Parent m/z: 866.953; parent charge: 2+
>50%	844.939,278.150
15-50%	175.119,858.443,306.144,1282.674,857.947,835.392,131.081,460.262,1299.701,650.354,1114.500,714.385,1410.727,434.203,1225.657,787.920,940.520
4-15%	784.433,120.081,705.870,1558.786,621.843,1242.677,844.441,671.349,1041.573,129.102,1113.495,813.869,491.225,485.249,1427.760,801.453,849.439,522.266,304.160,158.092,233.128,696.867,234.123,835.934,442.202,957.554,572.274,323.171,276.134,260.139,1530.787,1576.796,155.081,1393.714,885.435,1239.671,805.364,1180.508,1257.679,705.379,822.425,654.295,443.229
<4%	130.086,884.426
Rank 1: [+57.0215]-DGLAFEKNLIDRER (prob. 20%); alternatively DGLAFE[+57.0215]KNLIDRER (prob. 10%); alternatively D[+57.0215]GLAFEKNLIDRER (prob. 5%); alternatively something else (prob. 65%)
Localization is not certain.
Measured neutral mass: 1731.891 Da
Annotation (best match): 175.119 is y1 | 858.443 is parent-NH3++ | 857.947 is parent-H2O++ | 460.262 is y3 | 784.433 is y6-NH3 | 120.081 is F immonium | 1558.786 is b13 | 671.349 is y5-NH3 | 801.453 is y6 | 304.160 is y2 | 158.092 is y1-NH3 | 1530.787 is a13

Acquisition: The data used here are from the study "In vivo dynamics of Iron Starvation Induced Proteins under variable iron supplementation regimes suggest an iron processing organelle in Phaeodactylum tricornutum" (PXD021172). The sample analysed here came from Phaeodactylum tricornutum. The proteins had been digested by trypsin. The experiment used Q Exactive Plus as its mass spectrometer.